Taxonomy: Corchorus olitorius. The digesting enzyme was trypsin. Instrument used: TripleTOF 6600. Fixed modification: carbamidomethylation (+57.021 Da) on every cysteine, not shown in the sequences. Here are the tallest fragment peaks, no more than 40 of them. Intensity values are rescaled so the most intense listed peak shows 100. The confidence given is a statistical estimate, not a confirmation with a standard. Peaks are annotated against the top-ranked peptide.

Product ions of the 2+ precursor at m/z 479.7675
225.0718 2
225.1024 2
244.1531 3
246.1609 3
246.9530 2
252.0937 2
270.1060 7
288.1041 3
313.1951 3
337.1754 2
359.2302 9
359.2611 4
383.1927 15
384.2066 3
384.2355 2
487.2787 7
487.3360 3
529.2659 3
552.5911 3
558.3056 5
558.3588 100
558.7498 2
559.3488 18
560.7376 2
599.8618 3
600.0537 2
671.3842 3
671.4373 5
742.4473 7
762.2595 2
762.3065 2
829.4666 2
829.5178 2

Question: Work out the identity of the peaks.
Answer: y4++ at 244.1531; y2 at 246.1609; b3-H2O at 270.1060; y3 at 359.2302; b4-H2O at 383.1927; y4 at 487.2787; y6 at 671.4373; y7 at 742.4473; y8 at 829.4666

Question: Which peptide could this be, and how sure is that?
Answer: ESAIAQIAR
How sure: secure

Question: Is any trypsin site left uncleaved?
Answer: The peptide contains none.

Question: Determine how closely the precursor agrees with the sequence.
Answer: Computed m/z 479.7694, giving -4.1 ppm error.